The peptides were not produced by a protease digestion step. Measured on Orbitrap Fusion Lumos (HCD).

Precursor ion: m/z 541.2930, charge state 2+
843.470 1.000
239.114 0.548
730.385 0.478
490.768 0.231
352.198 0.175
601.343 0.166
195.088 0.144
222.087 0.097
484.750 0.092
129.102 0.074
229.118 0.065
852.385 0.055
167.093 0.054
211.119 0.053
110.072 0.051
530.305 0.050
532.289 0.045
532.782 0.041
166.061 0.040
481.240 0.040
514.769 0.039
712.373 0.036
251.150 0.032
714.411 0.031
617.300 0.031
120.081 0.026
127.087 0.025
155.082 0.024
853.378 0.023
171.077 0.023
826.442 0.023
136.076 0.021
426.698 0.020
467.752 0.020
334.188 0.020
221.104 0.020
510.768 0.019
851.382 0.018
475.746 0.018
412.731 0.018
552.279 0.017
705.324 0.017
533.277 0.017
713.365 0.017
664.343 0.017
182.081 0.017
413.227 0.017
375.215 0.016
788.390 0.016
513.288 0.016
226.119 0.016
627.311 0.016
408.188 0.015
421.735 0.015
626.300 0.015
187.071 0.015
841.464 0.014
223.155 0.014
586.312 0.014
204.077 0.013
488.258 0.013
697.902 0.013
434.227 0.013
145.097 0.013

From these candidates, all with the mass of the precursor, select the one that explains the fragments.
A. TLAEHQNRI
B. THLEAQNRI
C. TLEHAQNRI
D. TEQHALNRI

It's B: THLEAQNRI.

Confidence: 0.99
Assigned peaks: 110.072 -> Imm-H; 211.119 -> a2; 221.104 -> b2-H2O; 223.155 -> internal HL-CO; 239.114 -> b2; 251.150 -> internal HL; 334.188 -> b3-H2O; 352.198 -> b3; 475.746 -> b8 2+; 481.240 -> b4; 490.768 -> y8 2+; 530.305 -> y4; 532.289 -> precursor-H2O 2+; 532.782 -> precursor-NH3 2+; 552.279 -> b5; 601.343 -> y5; 712.373 -> y6-H2O; 713.365 -> y6-NH3; 730.385 -> y6; 826.442 -> y7-NH3; 843.470 -> y7